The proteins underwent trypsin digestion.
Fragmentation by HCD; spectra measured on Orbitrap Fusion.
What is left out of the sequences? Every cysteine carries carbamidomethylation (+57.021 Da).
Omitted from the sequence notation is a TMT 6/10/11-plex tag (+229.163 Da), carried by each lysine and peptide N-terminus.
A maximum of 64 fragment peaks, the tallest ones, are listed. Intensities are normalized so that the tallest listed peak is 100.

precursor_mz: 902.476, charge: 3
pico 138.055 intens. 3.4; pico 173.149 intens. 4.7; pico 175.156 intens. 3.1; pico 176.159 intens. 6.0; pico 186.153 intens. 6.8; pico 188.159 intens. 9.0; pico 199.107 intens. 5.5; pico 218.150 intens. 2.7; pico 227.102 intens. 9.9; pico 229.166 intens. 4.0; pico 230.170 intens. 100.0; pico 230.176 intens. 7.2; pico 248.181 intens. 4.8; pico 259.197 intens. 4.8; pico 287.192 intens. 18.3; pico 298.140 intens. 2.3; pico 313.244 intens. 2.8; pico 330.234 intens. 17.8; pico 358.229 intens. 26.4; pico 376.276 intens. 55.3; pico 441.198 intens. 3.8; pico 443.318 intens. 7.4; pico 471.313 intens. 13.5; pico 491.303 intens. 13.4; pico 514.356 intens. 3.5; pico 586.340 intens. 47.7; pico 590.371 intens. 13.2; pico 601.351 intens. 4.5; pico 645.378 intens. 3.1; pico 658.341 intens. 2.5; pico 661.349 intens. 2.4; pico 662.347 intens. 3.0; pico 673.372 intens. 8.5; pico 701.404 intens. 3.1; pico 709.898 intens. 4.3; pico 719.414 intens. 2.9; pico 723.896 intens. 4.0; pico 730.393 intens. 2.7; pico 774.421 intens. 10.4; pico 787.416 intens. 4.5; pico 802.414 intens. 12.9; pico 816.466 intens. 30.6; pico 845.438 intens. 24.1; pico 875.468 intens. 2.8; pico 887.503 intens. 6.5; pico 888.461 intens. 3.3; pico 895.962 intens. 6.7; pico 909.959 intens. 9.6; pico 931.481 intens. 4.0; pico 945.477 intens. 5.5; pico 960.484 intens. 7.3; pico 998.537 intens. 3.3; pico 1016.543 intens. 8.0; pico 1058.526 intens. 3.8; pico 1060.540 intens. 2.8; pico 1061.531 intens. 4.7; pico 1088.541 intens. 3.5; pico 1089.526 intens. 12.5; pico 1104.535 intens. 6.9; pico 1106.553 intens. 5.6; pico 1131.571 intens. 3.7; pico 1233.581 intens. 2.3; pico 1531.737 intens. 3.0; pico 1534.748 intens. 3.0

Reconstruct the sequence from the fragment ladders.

Precursor m/z = 902.476, charge = 3+, neutral mass = 2704.406 Da.

In the y series, reading runs from the C-terminus and begins at water plus a proton (19.018):
y1 376.276: +357.258 = K(+229.16)
y2 491.303: +115.027 = D
y3 590.371: +99.068 = V
y4 719.414: +129.043 = E
y5 816.466: +97.052 = P
y6 887.503: +71.037 = A
y7 1016.543: +129.040 = E
y8 1131.571: +115.028 = D
Remaining mass between the last y ion and MH+: 1573.84 = an unassigned stretch

With a proton (1.007) as the starting point, the b ladder from the N-terminus reads:
b1 287.192: +286.185 = G with the terminal +229.16
b2 358.229: +71.037 = A
b3 471.313: +113.084 = L/I
b4 586.340: +115.027 = D
b5 673.372: +87.032 = S
b6 802.414: +129.042 = E
b8 960.484: +158.070 = maybe A + S, or G + T; order not shown
b9 1089.526: +129.042 = E

b 1089.526 plus y 1131.571 differs from the neutral mass plus two protons by 485.32 = maybe K(+229.16) + Q; order not shown

So far the sequence reads GALDSE<gap 158.070>E<gap 485.32>DEAPEVDK, with masses in place of the unread parts. Read L as L or I.

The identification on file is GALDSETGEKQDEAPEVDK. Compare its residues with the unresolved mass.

- TG: calculated 158.069, observed 158.070
- K(tmt)Q: calculated 485.316, observed 485.32
The whole peptide comes to 2704.401 Da, against 2704.406 measured.

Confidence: high
Labelled peaks:
199.107 internal PE-CO
227.102 internal PE
230.170 whole tag
259.197 a1
287.192 b1
298.140 internal EAP
330.234 a2
358.229 b2
376.276 y1
441.198 internal PEVD
443.318 a3
471.313 b3
491.303 y2
586.340 b4
590.371 y3
601.351 internal KQD
645.378 a5
673.372 b5
701.404 y4-H2O
719.414 y4
723.896 b10++
730.393 internal EKQD
774.421 a6
802.414 b6
816.466 y5
845.438 b12++
887.503 y6
909.959 b13++
945.477 b14++
960.484 b8
998.537 y7-H2O
1016.543 y7
1058.526 b16++
1060.540 y15++
1061.531 a9
1089.526 b9
1131.571 y8